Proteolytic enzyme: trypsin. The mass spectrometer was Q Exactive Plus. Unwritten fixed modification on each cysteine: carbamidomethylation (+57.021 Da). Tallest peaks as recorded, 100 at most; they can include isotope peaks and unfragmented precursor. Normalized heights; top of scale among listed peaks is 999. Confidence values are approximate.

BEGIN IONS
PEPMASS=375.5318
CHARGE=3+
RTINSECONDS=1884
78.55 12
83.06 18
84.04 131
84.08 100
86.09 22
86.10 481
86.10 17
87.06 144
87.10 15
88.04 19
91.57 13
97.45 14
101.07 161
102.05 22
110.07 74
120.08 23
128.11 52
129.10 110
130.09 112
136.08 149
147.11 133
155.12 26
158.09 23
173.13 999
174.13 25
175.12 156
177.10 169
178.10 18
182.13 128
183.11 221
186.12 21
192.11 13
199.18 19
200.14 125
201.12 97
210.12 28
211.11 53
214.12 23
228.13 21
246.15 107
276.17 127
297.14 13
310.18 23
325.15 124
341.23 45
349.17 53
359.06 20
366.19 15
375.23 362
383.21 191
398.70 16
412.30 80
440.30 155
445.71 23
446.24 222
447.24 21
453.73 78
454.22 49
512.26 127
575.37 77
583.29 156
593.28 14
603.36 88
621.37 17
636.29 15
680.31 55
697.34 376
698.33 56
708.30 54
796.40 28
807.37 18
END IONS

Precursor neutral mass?
Taking the proton mass 1.00728 off the m/z and then multiplying by 3 gives 1123.574 Da.

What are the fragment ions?
- y1, 175.12
- y2, 246.15
- y3, 383.21
- y3++, 192.11
- y4, 512.26
- y5, 583.29
- y6, 697.34
- y6++, 349.17
- y7, 796.40
- y7++, 398.70
- b2, 201.12
- y1-NH3, 158.09
- y3-NH3, 366.19
- y6-NH3, 680.31
- y8-H2O++, 453.73
- y8-NH3++, 454.22
- b2-H2O, 183.11
- a2, 173.13
- VN-CO internal, 186.12
- QV-CO internal, 200.14
- VN internal, 214.12
- QV internal, 228.13
- immonium E-H2O, 84.04
- immonium L/I, 86.10
- immonium N, 87.06
- immonium Q, 101.07
- immonium E, 102.05
- immonium H, 110.07
- immonium L/I isotope, 87.10
- a2 isotope, 174.13
- y6 isotope, 698.33

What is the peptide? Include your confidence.
SLQVNAEHAR (99%)

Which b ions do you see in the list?
b2.

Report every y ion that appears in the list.
y1, y2, y3, y4, y5, y6 and y7.

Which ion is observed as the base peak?
m/z 173.13 is a2: the first 2 residues (SL), charge 1+, minus CO.